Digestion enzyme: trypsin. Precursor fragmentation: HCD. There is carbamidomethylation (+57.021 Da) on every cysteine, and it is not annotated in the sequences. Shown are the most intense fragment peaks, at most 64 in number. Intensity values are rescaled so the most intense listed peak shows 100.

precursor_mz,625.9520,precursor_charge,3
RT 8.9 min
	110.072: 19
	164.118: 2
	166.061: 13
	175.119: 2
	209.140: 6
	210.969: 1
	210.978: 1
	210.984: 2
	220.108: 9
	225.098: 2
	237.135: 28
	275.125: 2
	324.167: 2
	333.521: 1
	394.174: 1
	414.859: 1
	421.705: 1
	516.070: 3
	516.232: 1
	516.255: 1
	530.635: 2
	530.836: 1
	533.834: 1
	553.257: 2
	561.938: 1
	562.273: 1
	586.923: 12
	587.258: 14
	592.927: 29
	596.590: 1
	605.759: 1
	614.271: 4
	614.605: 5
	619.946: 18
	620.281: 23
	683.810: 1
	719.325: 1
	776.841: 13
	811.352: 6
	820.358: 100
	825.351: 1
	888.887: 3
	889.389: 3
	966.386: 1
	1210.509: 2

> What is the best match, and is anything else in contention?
{"VHSGERPFSCGQCQAR": "confident"}

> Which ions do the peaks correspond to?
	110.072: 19 [Imm-H]
	164.118: 2 [?]
	166.061: 13 [?]
	175.119: 2 [y1]
	209.140: 6 [a2]
	210.969: 1 [?]
	210.978: 1 [?]
	210.984: 2 [?]
	220.108: 9 [?]
	225.098: 2 [HS internal]
	237.135: 28 [b2]
	275.125: 2 [?]
	324.167: 2 [b3]
	333.521: 1 [?]
	394.174: 1 [?]
	414.859: 1 [?]
	421.705: 1 [?]
	516.070: 3 [?]
	516.232: 1 [y4-H2O]
	516.255: 1 [?]
	530.635: 2 [?]
	530.836: 1 [?]
	533.834: 1 [?]
	553.257: 2 [?]
	561.938: 1 [?]
	562.273: 1 [?]
	586.923: 12 [?]
	587.258: 14 [?]
	592.927: 29 [y15^3]
	596.590: 1 [?]
	605.759: 1 [y10^2]
	614.271: 4 [?]
	614.605: 5 [?]
	619.946: 18 [precursor-H2O^3]
	620.281: 23 [precursor-NH3^3]
	683.810: 1 [y11^2]
	719.325: 1 [y6]
	776.841: 13 [y13^2]
	811.352: 6 [y14-H2O^2]
	820.358: 100 [y14^2]
	825.351: 1 [?]
	888.887: 3 [y15^2]
	889.389: 3 [y15^2 iso1]
	966.386: 1 [y8]
	1210.509: 2 [y10]